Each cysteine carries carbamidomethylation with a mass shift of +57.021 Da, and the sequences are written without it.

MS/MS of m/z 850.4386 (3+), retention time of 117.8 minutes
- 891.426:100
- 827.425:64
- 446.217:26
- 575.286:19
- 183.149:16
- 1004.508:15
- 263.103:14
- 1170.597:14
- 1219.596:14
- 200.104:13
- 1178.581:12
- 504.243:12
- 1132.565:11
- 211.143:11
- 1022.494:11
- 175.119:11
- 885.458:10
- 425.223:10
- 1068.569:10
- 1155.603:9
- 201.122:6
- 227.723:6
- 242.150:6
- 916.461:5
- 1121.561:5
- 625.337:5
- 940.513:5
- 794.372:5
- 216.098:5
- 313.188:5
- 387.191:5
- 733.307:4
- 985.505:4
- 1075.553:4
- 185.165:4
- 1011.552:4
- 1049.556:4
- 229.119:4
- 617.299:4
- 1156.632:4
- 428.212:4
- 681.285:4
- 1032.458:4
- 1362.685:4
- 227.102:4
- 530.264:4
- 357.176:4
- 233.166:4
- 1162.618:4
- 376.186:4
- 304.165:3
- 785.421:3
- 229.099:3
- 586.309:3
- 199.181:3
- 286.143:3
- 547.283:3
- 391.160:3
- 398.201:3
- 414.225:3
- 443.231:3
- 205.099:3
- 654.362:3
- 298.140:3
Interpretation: FDIGAAPIMTLSLSGALPIEEM(+15.99)TR
How sure: 99%
Formula: C112H185N27O36S2
Precursor mass error: +0.9 ppm
Cleavages seen: 14 of 23
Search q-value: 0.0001
Organism: Myxococcus xanthus
Observed mass: 2548.294 Da
Order not fixed by the main ion series: F1-D2, G4-A5, P7-I8, T10-L13, E20-T23
Labelled peaks: y1 = 175.119 | internal PI-CO = 183.149 | internal GAA = 200.104 | internal LS = 201.122 | internal PI = 211.143 | internal SGA = 216.098 | internal DI = 229.119 | internal IGA = 242.150 | b2 = 263.103 | internal DIG = 286.143 | internal IGAA = 313.188 | internal DIGA = 357.176 | b3 = 376.186 | internal PIMT = 443.231 | y7++ = 446.217 | b5 = 504.243 | b6 = 575.286 | y5 = 681.285 | b8 = 785.421 | y6 = 794.372 | y7-CH4SO = 827.425 | y7 = 891.426 | b9 = 916.461 | y8-CH4SO = 940.513 | y8 = 1004.508 | y9-CH4SO = 1011.552 | y10-CH4SO = 1068.569 | y9 = 1075.553 | y10 = 1132.565 | y11-CH4SO = 1155.603 | y11 = 1219.596

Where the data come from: Organism(s): Myxococcus xanthus DK 1622. Experimental condition: strain: DK1622 derivative. enzyme=trypsin. Spectrometer: Q Exactive.